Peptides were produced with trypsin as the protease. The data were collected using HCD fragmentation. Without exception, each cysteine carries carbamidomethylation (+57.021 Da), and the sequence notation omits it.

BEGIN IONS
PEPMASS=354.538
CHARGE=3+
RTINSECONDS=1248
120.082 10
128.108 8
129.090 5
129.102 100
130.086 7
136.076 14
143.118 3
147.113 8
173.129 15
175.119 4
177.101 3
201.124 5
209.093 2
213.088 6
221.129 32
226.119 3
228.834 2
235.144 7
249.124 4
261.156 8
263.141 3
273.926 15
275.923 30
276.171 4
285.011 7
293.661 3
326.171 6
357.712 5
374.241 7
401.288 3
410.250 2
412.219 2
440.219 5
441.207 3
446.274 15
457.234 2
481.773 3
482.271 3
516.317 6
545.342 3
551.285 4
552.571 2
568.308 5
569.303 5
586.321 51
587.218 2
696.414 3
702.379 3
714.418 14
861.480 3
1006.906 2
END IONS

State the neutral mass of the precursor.
With 1.00728 as the proton mass, (m/z − 1.00728) × 3 = 1060.592 Da.

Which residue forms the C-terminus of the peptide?
Residue: lysine (K).

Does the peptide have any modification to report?
No, there is none to report.

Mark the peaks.
* 120.082 = F immonium
* 129.102 = y1-H2O
* 130.086 = y1-NH3
* 147.113 = y1
* 173.129 = a2
* 201.124 = b2
* 261.156 = y2
* 293.661 = y5++
* 326.171 = int(PDL)
* 357.712 = y6++
* 374.241 = y3
* 440.219 = int(PDLN)
* 481.773 = y8++
* 568.308 = y5-H2O
* 586.321 = y5
* 714.418 = y6
* 861.480 = y7

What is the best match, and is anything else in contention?
- VTFKPDLNK | 99%

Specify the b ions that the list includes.
b2.

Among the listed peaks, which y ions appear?
y1, y2, y3, y5, y6, y7 and y8.

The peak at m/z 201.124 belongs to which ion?
What appears at m/z 201.124 is b2, namely the first 2 residues (VT), charge 1+.

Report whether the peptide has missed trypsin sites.
Zero missed sites.